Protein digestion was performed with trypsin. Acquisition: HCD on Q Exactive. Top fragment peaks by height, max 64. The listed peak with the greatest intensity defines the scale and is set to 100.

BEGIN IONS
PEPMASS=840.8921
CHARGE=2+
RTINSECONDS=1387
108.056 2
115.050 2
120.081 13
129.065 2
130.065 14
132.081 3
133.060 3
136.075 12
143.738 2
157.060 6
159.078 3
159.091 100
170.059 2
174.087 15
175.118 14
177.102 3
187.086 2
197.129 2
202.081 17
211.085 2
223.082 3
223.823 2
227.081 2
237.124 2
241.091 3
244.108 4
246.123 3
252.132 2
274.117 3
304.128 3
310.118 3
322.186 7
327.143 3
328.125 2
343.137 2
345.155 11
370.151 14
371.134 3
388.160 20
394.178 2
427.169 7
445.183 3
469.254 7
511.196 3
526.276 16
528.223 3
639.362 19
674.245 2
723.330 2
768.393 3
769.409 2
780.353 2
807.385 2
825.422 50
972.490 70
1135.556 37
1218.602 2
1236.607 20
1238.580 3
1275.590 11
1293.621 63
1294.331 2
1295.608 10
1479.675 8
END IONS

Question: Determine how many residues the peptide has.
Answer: Residues: 14.

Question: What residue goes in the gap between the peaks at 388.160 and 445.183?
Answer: The difference is 57.023, which corresponds to glycine (G), residue mass 57.021.

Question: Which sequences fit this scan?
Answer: NSWGTYFGELGFFR (99%)

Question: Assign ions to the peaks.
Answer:
- imm. W, 159.091
- y8, 972.490
- y11, 1293.621
- y7, 825.422
- y9, 1135.556
- b3, 388.160
- y10, 1236.607
- y5, 639.362
- b2, 202.081
- y4, 526.276
- a2, 174.087
- y1, 175.118
- b3-H2O, 370.151
- imm. F, 120.081
- imm. Y, 136.075
- internal WGT, 345.155
- y2, 322.186
- b4-H2O, 427.169
- y3, 469.254
- internal WG, 244.108
- internal SW-CO, 246.123
- internal SW, 274.117
- b4, 445.183
- internal WGT-H2O, 327.143
- b3-NH3, 371.134
- b5-H2O, 528.223